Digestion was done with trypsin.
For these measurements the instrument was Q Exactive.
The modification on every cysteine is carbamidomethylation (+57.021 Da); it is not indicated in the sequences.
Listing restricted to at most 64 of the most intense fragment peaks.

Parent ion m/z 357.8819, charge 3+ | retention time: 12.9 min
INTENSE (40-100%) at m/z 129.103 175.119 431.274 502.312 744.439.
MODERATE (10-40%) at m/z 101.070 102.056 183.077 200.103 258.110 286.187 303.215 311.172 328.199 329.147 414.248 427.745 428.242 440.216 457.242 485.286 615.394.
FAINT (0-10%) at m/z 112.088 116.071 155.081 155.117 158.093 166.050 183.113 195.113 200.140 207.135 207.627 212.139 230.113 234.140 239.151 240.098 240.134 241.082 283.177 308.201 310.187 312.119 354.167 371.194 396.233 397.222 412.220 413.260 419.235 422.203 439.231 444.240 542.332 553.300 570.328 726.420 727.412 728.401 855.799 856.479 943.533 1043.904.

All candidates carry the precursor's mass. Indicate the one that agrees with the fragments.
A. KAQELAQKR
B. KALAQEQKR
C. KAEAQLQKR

The answer is A.

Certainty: 0.99
Annotation: {"imm Q": 101.070, "imm E": 102.056, "imm R-NH3": 112.088, "y1-NH3": 158.093, "y1": 175.119, "b2-NH3": 183.113, "int(AQ)": 200.103, "b2": 200.140, "y3-NH3²⁺": 207.627, "int(QE-CO)": 230.113, "int(QE-H2O)": 240.098, "int(QE)": 258.110, "y2-NH3": 286.187, "y2": 303.215, "y5²⁺": 308.201, "b3-H2O": 310.187, "b3-NH3": 311.172, "b3": 328.199, "int(AQE)": 329.147, "int(QEL)": 371.194, "y3-H2O": 413.260, "y3-NH3": 414.248, "y7-H2O²⁺": 427.745, "y7-NH3²⁺": 428.242, "y3": 431.274, "b4-H2O": 439.231, "b4-NH3": 440.216, "b4": 457.242, "y4-NH3": 485.286, "y4": 502.312, "a5": 542.332, "b5-NH3": 553.300, "b5": 570.328, "y5": 615.394, "y6-NH3": 727.412, "y6": 744.439, "y8": 943.533}